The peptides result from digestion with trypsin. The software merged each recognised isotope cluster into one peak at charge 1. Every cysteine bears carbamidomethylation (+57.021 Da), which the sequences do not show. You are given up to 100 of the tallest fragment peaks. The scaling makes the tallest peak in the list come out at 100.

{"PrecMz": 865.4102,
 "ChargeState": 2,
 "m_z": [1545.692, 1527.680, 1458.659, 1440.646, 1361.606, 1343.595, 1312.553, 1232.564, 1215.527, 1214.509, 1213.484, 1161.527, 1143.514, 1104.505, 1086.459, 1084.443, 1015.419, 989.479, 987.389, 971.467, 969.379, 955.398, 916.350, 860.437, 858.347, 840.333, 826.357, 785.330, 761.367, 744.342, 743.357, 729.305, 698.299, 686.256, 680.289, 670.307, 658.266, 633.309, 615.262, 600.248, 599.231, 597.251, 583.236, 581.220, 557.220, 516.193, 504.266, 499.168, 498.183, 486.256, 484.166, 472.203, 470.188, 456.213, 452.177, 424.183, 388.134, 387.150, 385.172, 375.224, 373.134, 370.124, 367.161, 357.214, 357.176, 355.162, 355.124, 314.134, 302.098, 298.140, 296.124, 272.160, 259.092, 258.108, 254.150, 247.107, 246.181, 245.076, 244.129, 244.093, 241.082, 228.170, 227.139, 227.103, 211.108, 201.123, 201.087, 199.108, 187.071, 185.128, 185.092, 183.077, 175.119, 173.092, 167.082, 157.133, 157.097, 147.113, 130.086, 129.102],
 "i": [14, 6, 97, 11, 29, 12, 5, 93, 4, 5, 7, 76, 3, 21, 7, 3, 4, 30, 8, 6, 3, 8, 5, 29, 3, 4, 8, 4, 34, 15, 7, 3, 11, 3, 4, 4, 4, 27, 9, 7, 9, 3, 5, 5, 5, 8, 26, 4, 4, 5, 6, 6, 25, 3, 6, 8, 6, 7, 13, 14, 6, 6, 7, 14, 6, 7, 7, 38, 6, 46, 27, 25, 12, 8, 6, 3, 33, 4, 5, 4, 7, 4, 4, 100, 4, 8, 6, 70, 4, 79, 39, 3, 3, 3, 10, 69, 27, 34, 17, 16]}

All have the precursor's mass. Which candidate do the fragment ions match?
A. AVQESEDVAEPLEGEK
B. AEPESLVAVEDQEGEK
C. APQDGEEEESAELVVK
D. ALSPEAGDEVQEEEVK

The answer is D. Matched b and y ions by option: 2 for A, 3 for B, 2 for C and 16 for D.

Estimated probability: 0.99
Explained peaks:
| m/z | ion |
|---|---|
| 129.102 | y1-H2O |
| 130.086 | y1-NH3 |
| 147.113 | y1 |
| 157.097 | internal-SP-CO |
| 157.133 | a2 |
| 167.082 | internal-SP-H2O |
| 173.092 | internal-EA-CO |
| 183.077 | internal-EA-H2O |
| 185.092 | internal-SP |
| 185.128 | b2 |
| 199.108 | internal-PE-CO |
| 201.087 | internal-EA |
| 201.123 | internal-LS |
| 227.103 | internal-PE |
| 228.170 | y2-H2O |
| 241.082 | internal-EE-H2O |
| 244.093 | internal-AGD |
| 245.076 | internal-DE |
| 246.181 | y2 |
| 254.150 | b3-H2O |
| 258.108 | internal-QE |
| 259.092 | internal-EE |
| 272.160 | b3 |
| 296.124 | internal-SPE-H2O |
| 298.140 | internal-PEA |
| 302.098 | internal-GDE |
| 314.134 | internal-SPE |
| 355.162 | internal-PEAG |
| 357.176 | internal-EVQ |
| 357.214 | y3-H2O |
| 370.124 | internal-EEE-H2O |
| 373.134 | internal-EAGD |
| 375.224 | y3 |
| 385.172 | internal-SPEA |
| 387.150 | internal-QEE |
| 388.134 | internal-EEE |
| 470.188 | internal-PEAGD |
| 472.203 | internal-DEVQ |
| 486.256 | y4-H2O |
| 504.266 | y4 |
| 516.193 | internal-QEEE |
| 599.231 | internal-PEAGDE |
| 633.309 | y5 |
| 743.357 | y6-H2O |
| 744.342 | y6-NH3 |
| 761.367 | y6 |
| 860.437 | y7 |
| 971.467 | y8-H2O |
| 989.479 | y8 |
| 1104.505 | y9 |
| 1143.514 | y10-H2O |
| 1161.527 | y10 |
| 1215.527 | y11-NH3 |
| 1232.564 | y11 |
| 1343.595 | y12-H2O |
| 1361.606 | y12 |
| 1440.646 | y13-H2O |
| 1458.659 | y13 |
| 1527.680 | y14-H2O |
| 1545.692 | y14 |